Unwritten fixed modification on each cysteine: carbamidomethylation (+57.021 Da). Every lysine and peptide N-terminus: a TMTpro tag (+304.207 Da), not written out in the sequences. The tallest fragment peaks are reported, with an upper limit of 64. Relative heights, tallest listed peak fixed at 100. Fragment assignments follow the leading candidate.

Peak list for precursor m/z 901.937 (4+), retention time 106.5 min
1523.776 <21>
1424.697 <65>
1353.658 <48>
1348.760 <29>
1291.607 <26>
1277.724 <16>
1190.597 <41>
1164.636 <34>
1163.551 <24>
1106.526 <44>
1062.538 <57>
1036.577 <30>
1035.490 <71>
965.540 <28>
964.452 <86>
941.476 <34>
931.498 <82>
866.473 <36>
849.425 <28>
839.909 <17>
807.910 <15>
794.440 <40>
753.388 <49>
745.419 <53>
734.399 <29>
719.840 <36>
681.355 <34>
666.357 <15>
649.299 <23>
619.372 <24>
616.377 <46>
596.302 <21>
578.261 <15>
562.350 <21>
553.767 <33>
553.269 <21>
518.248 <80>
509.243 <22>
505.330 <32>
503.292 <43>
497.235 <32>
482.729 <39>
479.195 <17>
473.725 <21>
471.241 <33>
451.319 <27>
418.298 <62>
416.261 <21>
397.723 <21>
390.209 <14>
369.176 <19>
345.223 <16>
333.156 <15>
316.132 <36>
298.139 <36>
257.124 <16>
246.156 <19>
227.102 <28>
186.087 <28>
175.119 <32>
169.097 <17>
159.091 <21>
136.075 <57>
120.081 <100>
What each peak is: 175.119: y1 +R; 246.156: y2 +A; 345.223: y3 +V; 416.261: y4 +A; 503.292: y5 +S; 616.377: y6 +L; 745.419: y7 +E; 931.498: y8 +W; 1062.538: y9 +M; 1190.597: y10 +Q; 1353.658: y11 +Y; 1424.697: y12 +A; 1523.776: y13 +V; 418.298: b1 +L; 505.330: b2 +S; 562.350: b3 +G; 619.372: b4 +G; 734.399: b5 +D; 849.425: b6 +D; 964.452: b7 +D; 1035.490: b8 +A; 1106.526: b9 +A; 1163.551: b10 +G; 1291.607: b11 +Q; 753.388: y13-H2O^2; 186.087: internal-GQ; 227.102: internal-PE; 257.124: internal-AGQ; 298.139: internal-PEA; 333.156: internal-GQF; 369.176: internal-PEAA; 497.235: internal-PEAAQ; 596.302: internal-PEAAQV; 120.081: imm(F); 136.075: imm(Y); 159.091: imm(W)
Ranked matches:
1. LSGGDDDAAGQFFPEAAQVAYQMWELSAVAR: 99%
Mods: only the fixed ones
Monoisotopic mass: 3603.7265 Da
Share of listed intensity explained: 64%
Source protein: Annexin A6 (ANXA6, P08133)
Protein positions: 320-350
Species: Homo sapiens
Precursor neutral mass: 3603.719 Da
Residues whose order the peaks leave open: F12-Q18

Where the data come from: Source organism: Homo sapiens. The protein sample was treated with trypsin for digestion. Mass spectrometer: Orbitrap Exploris 480. Fragmentation method: HCD.